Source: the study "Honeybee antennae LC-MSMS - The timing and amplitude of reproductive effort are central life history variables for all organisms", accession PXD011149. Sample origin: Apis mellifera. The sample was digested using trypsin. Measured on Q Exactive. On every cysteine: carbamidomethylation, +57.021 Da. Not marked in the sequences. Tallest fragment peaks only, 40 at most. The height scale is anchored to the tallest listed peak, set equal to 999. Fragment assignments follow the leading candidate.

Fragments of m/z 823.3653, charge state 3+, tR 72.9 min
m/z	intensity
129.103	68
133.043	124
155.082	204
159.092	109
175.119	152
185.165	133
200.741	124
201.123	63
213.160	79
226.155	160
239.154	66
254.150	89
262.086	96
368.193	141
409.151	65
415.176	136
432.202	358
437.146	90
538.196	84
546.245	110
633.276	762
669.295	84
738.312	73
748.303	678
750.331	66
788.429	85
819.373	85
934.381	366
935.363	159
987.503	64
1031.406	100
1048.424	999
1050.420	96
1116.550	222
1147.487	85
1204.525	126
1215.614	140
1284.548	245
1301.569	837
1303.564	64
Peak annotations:
| m/z | ion |
|---|---|
| 133.043 | Imm-C(cam) |
| 155.082 | PG internal |
| 159.092 | Imm-W |
| 175.119 | y_1 |
| 185.165 | a_2 |
| 201.123 | VT internal |
| 213.160 | b_2 |
| 254.150 | PGV internal |
| 262.086 | TC internal |
| 368.193 | PGVN internal |
| 409.151 | TCF internal |
| 415.176 | y_3-NH3 |
| 432.202 | y_3 |
| 437.146 | CFE internal |
| 538.196 | TCFE internal |
| 546.245 | y_4 |
| 633.276 | y_5 |
| 669.295 | PGVNWD internal |
| 748.303 | y_6 |
| 819.373 | b_7-H2O |
| 934.381 | y_7 |
| 1031.406 | y_8-NH3 |
| 1048.424 | y_8 |
| 1147.487 | y_9 |
| 1204.525 | y_10 |
| 1284.548 | y_11-NH3 |
| 1301.569 | y_11 |
Candidate: LVTCFESLGCPGVNWDSNPCR, probability 0.99
PTMs: only the fixed ones
Calculated mass: 2467.0719 Da
Mass error: +0.9 ppm
Intensity explained: 82%
Backbone bonds with an ion: 11 of 20
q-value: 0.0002
From protein: Trichohyalin isoform X1 (LOC102654166, A0A7M7MQD8)
Protein's organism: Apis mellifera
Measured neutral mass: 2467.074 Da